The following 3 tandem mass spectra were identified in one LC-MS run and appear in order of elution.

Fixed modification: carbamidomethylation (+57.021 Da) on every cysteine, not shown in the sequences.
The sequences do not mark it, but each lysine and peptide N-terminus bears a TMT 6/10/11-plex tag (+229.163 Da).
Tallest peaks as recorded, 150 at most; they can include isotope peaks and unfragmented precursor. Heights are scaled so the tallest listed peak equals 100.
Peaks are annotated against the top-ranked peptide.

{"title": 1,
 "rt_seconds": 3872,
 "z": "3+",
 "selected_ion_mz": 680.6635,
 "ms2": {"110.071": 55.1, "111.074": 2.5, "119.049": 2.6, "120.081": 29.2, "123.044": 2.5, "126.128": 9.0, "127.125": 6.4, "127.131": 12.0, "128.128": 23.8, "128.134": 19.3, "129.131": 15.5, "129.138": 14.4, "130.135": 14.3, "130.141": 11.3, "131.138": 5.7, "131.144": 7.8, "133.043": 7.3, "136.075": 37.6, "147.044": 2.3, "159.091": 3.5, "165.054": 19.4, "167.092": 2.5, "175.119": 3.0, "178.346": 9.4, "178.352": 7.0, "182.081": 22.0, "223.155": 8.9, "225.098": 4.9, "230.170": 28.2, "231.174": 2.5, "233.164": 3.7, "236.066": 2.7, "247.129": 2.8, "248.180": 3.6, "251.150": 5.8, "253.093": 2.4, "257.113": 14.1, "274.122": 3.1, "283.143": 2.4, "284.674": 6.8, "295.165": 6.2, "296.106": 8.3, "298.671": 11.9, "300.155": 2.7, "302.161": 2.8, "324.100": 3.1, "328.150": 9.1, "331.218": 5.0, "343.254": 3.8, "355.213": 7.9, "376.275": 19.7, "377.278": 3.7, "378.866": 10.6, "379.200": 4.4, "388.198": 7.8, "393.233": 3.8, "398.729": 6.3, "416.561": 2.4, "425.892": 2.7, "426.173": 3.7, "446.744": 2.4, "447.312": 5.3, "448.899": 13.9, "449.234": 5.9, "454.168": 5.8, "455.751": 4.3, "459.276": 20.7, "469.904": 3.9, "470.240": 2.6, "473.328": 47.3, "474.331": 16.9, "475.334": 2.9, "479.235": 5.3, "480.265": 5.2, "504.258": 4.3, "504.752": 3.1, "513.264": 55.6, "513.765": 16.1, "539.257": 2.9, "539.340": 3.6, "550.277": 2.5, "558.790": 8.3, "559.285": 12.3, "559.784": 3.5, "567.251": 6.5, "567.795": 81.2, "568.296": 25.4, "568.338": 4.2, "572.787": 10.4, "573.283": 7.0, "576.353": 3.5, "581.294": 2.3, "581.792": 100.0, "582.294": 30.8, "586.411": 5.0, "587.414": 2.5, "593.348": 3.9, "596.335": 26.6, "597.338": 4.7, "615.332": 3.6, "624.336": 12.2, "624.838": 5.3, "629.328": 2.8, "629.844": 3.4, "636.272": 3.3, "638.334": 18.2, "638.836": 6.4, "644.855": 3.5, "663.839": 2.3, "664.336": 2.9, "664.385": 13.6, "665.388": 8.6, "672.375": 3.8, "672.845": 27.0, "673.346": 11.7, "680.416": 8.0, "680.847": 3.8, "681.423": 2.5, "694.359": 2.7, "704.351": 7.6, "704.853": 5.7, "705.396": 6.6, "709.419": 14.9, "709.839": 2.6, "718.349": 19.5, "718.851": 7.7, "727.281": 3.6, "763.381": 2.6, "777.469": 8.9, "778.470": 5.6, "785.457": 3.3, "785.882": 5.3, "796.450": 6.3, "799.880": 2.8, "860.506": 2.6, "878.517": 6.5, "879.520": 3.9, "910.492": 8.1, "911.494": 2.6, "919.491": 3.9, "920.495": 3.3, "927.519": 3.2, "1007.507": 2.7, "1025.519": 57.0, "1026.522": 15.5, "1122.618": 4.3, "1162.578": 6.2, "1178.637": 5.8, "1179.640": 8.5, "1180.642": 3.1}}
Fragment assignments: b8(2+) (581.79), b7 (1025.52), b7(2+) (513.26), Imm-H (110.07), Imm-Y (136.08), b8(2+) isotope (582.29), Imm-F (120.08), intact tag (230.17), b3 (596.34), reporter (128.13), y1 (182.08), b2 (459.28), b10(2+) (718.35), reporter (128.13), b9(2+) (638.33), b7(2+) isotope (513.77), reporter (129.13), b7 isotope (1026.52), b4 (709.42), reporter (129.14), reporter (130.14), reporter (127.13), b3(2+) (298.67), reporter (130.14), b8-H2O(2+) (572.79), reporter (126.13), int(HL-CO) (223.16), int(CY-CO) (296.11), b6 (910.49), b4(2+) (355.21), reporter (131.14), b10(2+) isotope (718.85), Imm-C(cam) (133.04), reporter (127.13), b9(2+) isotope (638.84), b5 (796.45), b5(2+) (398.73), b8 (1162.58), y2 (295.17), int(SNDH) (454.17), int(HL) (251.15), reporter (131.14), b1 (331.22), int(DH-CO) (225.10), b3 isotope (597.34), b6(2+) (455.75), b7-H2O(2+) (504.26), a3 (568.34), int(CY) (324.10), b7-NH3(2+) (504.75), int(IC) (274.12), b9-H2O(2+) (629.33), b11(2+) (799.88), b7-H2O (1007.51), b6 isotope (911.49), b10-NH3(2+) (709.84), a4 (681.42), Imm-H isotope (111.07), intact tag isotope (231.17), int(DH) (253.09), b6-H2O(2+) (446.74)
Likeliest peptide: TQHLSNDHICYFLY
Match confidence: 99%
Molecular formula: C90[13C]4H135N22[15N]O26S; Bonds covered: 13 of 13

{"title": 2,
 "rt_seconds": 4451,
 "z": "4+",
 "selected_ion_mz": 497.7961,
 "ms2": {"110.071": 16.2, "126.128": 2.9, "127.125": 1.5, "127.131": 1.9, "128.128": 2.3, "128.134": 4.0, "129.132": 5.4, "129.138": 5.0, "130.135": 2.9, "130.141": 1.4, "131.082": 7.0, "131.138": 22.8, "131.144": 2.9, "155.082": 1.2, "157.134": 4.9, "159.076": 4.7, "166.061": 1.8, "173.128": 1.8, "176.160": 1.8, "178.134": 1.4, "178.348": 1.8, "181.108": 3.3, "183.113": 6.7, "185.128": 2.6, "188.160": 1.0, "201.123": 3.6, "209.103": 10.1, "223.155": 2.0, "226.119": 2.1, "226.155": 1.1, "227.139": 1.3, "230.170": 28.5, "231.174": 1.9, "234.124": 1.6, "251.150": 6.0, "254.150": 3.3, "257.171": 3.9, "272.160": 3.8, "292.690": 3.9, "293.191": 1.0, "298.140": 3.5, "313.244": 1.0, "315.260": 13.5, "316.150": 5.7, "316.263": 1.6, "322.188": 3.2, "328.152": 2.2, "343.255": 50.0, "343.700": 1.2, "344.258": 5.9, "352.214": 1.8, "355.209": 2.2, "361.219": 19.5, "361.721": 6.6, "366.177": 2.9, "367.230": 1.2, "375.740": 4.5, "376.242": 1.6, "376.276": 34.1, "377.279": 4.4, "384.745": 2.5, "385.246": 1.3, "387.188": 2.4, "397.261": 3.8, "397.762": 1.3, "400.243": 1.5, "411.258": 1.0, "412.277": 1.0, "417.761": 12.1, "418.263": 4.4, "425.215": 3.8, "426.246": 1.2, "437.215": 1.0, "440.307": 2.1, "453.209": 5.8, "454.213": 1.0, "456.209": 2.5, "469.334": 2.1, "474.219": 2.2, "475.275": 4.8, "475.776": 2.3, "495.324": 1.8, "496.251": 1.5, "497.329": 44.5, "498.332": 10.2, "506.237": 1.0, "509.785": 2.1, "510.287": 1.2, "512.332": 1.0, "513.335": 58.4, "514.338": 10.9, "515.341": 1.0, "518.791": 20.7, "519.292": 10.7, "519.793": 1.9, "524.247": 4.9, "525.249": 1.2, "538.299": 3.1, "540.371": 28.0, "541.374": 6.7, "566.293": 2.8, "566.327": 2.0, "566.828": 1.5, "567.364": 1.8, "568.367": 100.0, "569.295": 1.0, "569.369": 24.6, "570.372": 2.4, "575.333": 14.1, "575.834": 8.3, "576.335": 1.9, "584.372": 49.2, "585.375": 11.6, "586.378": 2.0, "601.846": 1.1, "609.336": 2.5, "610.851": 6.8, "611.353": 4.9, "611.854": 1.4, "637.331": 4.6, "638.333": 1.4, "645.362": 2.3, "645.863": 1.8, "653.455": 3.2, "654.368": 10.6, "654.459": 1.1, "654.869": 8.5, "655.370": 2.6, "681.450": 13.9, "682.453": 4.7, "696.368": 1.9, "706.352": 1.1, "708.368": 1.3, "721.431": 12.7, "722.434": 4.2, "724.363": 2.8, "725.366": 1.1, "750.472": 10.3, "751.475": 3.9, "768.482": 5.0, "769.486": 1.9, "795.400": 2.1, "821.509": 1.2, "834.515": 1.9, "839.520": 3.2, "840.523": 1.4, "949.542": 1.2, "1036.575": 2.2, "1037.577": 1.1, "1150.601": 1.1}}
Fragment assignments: b4 (568.37), y2 (513.34), b1 (343.26), y3 (584.37), y1 (376.28), intact tag (230.17), a4 (540.37), b4 isotope (569.37), reporter (131.14), y7(2+) (518.79), y4(2+) (361.22), Imm-H (110.07), y8(2+) (575.33), b5 (681.45), a1 (315.26), y4 (721.43), y5(2+) (417.76), y3 isotope (585.38), y2 isotope (514.34), y7(2+) isotope (519.29), y10(2+) (654.37), b6-H2O (750.47), int(HA) (209.10), y10(2+) isotope (654.87), y8(2+) isotope (575.83), int(SA-CO) (131.08), y9(2+) (610.85), int(LS-H2O) (183.11), a4 isotope (541.37), y4(2+) isotope (361.72), int(LH) (251.15), b1 isotope (344.26), int(SDLH) (453.21), int(LSD) (316.15), reporter (129.13), reporter (129.14), b6 (768.48), y9(2+) isotope (611.35), int(AL-CO) (157.13), y6(2+) (475.28), int(SA) (159.08), b5 isotope (682.45), y1 isotope (377.28), y5(2+) isotope (418.26), y4 isotope (722.43), reporter (128.13), b6-H2O isotope (751.48), y2(2+) (257.17), y3(2+) (292.69), int(ALS) (272.16), int(LS) (201.12), int(LSD-H2O) (298.14), int(ALS-H2O) (254.15), int(HA-CO) (181.11), a5 (653.46), b7 (839.52), int(LHA) (322.19), reporter (130.14), reporter (126.13), reporter (131.14), int(DLH) (366.18), int(AL) (185.13), y10(2+) 2nd isotope (655.37), b4 2nd isotope (570.37), int(ALSD) (387.19), y10-H2O(2+) (645.36), y6(2+) isotope (475.78), reporter (128.13), y7 (1036.58), y7-H2O(2+) (509.79), int(PGA) (226.12), b2 (440.31), a3 (469.33), y8-H2O(2+) (566.33), y3 2nd isotope (586.38), int(LH-CO) (223.16), intact tag isotope (231.17), y5 (834.52), y8(2+) 2nd isotope (576.34), b6 isotope (769.49), y7(2+) 2nd isotope (519.79), reporter (127.13), int(LS-CO) (173.13), y2-H2O (495.32), y10-H2O(2+) isotope (645.86), a1 isotope (316.26), y8-H2O(2+) isotope (566.83), reporter (127.13), b7 isotope (840.52), y9(2+) 2nd isotope (611.85), reporter (130.14), int(LSAL) (385.25), y7-H2O(2+) isotope (510.29), int(PG) (155.08), y6 (949.54), b7-H2O (821.51), y7 isotope (1037.58), a5 isotope (654.46), y9-H2O(2+) (601.85), int(DLHA) (437.22), int(SDLH) isotope (454.21), y3(2+) isotope (293.19), y2 2nd isotope (515.34)
Likeliest peptide: LPGALSALSDLHAHK
Match confidence: 99%
Molecular formula: C84[13C]8H152N22[15N]2O24; Bonds covered: 13 of 14

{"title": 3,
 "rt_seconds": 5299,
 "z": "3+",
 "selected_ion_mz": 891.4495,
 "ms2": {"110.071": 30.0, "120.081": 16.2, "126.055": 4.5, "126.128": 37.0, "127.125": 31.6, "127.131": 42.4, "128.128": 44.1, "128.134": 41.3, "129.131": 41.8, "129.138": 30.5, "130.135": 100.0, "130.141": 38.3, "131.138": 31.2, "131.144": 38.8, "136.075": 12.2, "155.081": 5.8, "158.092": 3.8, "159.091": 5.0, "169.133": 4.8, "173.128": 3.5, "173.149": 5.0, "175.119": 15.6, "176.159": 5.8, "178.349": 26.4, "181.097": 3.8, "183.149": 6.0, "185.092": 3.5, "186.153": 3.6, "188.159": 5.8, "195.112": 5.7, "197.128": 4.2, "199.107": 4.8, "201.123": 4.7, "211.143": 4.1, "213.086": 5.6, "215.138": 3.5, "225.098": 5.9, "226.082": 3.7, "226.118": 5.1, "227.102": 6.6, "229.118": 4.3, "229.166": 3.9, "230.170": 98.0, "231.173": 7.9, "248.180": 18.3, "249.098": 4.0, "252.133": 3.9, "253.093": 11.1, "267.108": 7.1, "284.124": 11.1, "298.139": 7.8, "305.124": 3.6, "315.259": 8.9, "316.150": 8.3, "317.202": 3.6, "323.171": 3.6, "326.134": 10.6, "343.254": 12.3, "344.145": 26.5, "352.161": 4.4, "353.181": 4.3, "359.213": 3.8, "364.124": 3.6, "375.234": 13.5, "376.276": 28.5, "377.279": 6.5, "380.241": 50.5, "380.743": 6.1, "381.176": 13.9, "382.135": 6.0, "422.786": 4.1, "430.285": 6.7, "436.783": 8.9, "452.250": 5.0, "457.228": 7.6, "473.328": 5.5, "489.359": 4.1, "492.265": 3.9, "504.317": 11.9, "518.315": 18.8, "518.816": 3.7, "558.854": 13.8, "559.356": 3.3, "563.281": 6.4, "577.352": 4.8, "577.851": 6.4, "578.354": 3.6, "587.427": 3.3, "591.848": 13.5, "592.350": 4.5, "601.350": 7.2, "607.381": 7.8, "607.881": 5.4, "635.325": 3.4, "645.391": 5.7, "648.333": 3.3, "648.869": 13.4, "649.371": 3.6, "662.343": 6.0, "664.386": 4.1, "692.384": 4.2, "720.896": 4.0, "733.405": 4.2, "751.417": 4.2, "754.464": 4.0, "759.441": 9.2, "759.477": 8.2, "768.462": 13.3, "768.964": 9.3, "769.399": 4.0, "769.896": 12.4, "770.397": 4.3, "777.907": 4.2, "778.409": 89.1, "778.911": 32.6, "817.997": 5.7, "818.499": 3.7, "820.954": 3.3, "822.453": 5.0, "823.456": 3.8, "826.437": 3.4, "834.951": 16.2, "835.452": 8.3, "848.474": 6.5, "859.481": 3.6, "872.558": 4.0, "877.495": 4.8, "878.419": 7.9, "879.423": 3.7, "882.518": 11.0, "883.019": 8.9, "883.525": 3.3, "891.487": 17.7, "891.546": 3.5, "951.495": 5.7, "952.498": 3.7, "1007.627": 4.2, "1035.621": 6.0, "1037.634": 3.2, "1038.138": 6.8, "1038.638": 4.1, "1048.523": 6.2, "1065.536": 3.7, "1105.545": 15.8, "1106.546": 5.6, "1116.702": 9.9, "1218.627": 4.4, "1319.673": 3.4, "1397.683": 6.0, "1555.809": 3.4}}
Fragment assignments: reporter (130.14), intact tag (230.17), b10(2+) (778.41), b3(2+) (380.24), reporter (128.13), reporter (127.13), reporter (129.13), reporter (128.13), reporter (131.14), reporter (130.14), reporter (126.13), b10(2+) isotope (778.91), reporter (127.13), reporter (131.14), reporter (129.14), Imm-H (110.07), b5(2+) (518.32), Imm-F (120.08), b11(2+) (834.95), b6(2+) (591.85), b7(2+) (648.87), b10-NH3(2+) (769.90), Imm-Y (136.08), b4(2+) (436.78), b11(2+) isotope (835.45), b3 (759.48), intact tag isotope (231.17), b3(2+) isotope (380.74), int(DHE) (382.14), b5 (1035.62), b6(2+) isotope (592.35), int(VDH) (352.16), b10-NH3(2+) isotope (770.40), a5 (1007.63), b8(2+) (692.38), b9(2+) (720.90), b10-H2O(2+) (769.40), b4 (872.56), b5(2+) isotope (518.82), b7(2+) isotope (649.37), int(DHE-H2O) (364.12), b10 (1555.81), b11-NH3(2+) (826.44), b1 (587.43)
Likeliest peptide: KGDLYFNSGDLLMVDHENF
Match confidence: 99%
Molecular formula: C115[13C]8H184N26[15N]2O36S; Bonds covered: 10 of 18

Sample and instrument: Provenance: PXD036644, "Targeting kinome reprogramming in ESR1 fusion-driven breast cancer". Species in the dataset: Homo sapiens and Mus musculus. Recorded for this sample: material: patient-derived xenograft tumor; clinical group: ER-positive breast cancer; fraction: 04. Peptides were produced with trypsin as the protease. Peptides were fragmented with HCD and the spectra were recorded on LTQ Orbitrap.